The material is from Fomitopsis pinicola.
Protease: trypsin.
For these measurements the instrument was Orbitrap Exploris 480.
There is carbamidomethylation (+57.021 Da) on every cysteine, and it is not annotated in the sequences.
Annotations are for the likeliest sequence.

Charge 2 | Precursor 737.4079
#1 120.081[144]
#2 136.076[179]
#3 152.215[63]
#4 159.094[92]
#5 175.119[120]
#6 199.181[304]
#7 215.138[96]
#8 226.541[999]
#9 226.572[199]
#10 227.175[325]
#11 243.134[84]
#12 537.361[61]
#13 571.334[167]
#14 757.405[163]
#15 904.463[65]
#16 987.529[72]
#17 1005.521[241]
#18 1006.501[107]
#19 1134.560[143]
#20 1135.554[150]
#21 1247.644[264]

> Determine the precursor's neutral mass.
1472.801 Da, obtained as 2 × (m/z − 1.00728).

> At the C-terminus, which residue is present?
Arginine, R.

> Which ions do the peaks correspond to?
y1 = 175.12; y4 = 571.33; y6 = 757.41; y7 = 904.46; y8 = 1005.52; y9 = 1134.56; y10 = 1247.64; b2 = 227.18; a2 = 199.18; internal LE-CO = 215.14; internal LE = 243.13; immonium F = 120.08; immonium W = 159.09; y9+i = 1135.55

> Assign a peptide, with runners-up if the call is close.
IILETFGEPLWR
Certainty: 0.99